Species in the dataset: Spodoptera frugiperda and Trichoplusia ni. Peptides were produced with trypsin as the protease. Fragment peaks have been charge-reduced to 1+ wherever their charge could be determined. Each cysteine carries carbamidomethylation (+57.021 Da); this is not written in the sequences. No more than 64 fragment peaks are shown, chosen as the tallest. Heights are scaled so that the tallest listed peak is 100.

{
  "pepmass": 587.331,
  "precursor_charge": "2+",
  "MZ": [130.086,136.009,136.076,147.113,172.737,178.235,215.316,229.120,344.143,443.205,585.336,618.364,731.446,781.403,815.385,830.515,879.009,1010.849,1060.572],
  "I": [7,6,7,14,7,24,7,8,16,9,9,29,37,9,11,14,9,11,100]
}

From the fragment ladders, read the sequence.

The precursor is at m/z 587.331, its charge is 2+, and its neutral mass is 1172.647 Da.

y ions read from the C-terminal end; the starting point is water plus a proton (19.018):
y1 147.113: +128.095 = K
y(n) 618.364: +471.251 = a gap, not read here
y(n) 731.446: +113.082 = L/I
y(n) 830.515: +99.069 = V
y(n) 1060.572: +230.057 = tentatively D + D
From the last y ion to the whole peptide (MH+): 113.08 = L/I

Reading the b ions from the N-terminus, with a proton (1.007) as the start:
b2 229.120: +228.113 = a gap that fits D + L/I, or E + V, or M + P (order open)
b3 344.143: +115.023 = D

Between the cleavages of b 229.120 and y 1060.572, by the precursor mass: 115.03 = tentatively D

These singly charged ions give only part of the sequence: L(115.03 Da)DVL(471.251 Da)K. I and L are not distinguished.

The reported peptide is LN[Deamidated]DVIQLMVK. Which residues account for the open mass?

Gap 115.03 -> N[Deamidated] (115.027)
Gap 471.251 -> QLMV (471.252)
Whole peptide: calculated 1172.647 Da, measured 1172.647.

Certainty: firm
Explained peaks: 147.113: y1; 618.364: y5; 731.446: y6; 830.515: y7; 1060.572: y9; 229.120: b2; 344.143: b3; 130.086: y1-NH3